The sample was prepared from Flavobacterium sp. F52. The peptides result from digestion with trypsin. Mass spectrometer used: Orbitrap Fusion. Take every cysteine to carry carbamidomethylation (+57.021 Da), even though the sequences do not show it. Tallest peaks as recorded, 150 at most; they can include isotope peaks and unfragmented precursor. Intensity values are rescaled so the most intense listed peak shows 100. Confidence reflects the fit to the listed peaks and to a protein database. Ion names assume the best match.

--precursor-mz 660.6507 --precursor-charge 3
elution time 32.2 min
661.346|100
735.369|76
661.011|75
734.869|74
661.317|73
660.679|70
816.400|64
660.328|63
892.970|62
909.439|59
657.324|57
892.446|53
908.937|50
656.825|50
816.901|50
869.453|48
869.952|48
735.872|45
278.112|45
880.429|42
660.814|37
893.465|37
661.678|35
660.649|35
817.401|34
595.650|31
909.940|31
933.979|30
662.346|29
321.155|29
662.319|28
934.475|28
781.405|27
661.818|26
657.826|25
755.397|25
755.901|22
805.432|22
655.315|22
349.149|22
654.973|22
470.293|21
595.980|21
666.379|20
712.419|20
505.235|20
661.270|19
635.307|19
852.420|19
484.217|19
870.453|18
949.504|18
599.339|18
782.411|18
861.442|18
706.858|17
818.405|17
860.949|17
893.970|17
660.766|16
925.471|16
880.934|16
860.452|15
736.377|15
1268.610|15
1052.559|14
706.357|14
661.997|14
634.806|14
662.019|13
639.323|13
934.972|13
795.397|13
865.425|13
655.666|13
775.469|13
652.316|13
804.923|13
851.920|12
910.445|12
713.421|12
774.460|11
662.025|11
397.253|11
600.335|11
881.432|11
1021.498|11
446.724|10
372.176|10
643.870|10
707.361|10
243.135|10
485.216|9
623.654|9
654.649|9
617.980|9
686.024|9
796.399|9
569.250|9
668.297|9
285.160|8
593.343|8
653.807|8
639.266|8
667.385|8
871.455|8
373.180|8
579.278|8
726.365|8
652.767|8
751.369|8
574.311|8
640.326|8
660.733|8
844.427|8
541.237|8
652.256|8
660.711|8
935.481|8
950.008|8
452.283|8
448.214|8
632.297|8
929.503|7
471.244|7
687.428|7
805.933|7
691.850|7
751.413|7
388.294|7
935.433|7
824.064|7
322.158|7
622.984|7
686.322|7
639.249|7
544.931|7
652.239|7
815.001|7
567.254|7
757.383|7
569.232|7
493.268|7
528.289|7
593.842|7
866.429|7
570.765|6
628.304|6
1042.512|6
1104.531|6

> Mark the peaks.
278.112	b3
321.155	a4
322.158	a4 isotope
349.149	b4
397.253	y3
448.214	internal-GVQY
528.289	y4
541.237	a6
569.232	b6
628.304	y10 2+
639.323	y5-H2O
640.326	y5-H2O isotope
654.649	p-H2O 3+
654.973	p-NH3 3+
656.825	y11 2+
657.324	y11 2+ isotope
657.826	y11 2+ 2nd isotope
660.649	p 3+
668.297	b7
706.357	y12 2+
706.858	y12 2+ isotope
707.361	y12 2+ 2nd isotope
734.869	y13 2+
735.369	y13 2+ isotope
735.872	y13 2+ 2nd isotope
736.377	y13 2+ 3rd isotope
816.400	y14 2+
816.901	y14 2+ isotope
817.401	y14 2+ 2nd isotope
851.920	y15 2+
852.420	y15 2+ isotope
865.425	y7
866.429	y7 isotope
880.429	y16 2+
880.934	y16 2+ isotope
881.432	y16 2+ 2nd isotope
908.937	y17 2+
909.439	y17 2+ isotope
909.940	y17 2+ 2nd isotope
910.445	y17 2+ 3rd isotope

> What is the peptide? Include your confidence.
- YGGAYGVGVQYAHEMLKH 99%

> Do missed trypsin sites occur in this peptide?
Yes: after K17 (1 in all).